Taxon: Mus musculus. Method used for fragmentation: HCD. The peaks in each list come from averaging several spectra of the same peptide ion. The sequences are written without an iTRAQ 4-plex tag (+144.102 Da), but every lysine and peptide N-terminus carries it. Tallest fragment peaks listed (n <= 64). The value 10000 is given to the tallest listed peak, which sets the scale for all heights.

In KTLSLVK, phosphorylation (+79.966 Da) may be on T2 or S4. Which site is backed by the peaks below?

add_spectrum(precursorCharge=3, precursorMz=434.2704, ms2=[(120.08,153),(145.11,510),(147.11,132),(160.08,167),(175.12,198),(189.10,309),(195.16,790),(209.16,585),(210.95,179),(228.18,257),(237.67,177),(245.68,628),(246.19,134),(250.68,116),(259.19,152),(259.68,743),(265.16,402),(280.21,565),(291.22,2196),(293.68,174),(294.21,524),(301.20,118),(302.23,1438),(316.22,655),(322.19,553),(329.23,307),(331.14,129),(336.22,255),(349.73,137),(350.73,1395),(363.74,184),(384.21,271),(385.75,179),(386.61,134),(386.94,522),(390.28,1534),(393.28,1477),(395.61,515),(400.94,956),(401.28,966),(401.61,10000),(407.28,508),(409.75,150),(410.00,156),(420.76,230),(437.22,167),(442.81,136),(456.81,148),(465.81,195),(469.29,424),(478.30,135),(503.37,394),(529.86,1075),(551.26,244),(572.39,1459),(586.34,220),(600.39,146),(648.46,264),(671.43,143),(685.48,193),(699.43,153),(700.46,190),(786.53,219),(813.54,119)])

Judged by b_2^2 at 259.68 and b_3^2 at 316.22, the fit is to S4 and not to T2. Assigned site S4: KTLS[+79.9663]LVK.

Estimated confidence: 0.99
Identified fragments: 145.11 intact tag, 209.16 b_1^2, 250.68 b_2-18^2, 259.68 b_2^2, 291.22 y_1, 316.22 b_3^2, 350.73 b_4-98^2, 390.28 y_2, 401.61 p-98^3, 407.28 b_5-98^2, 456.81 b_6-98^2, 503.37 y_3, 572.39 y_4-98, 685.48 y_5-98, 700.46 b_4-98, 786.53 y_6-98, 813.54 b_5-98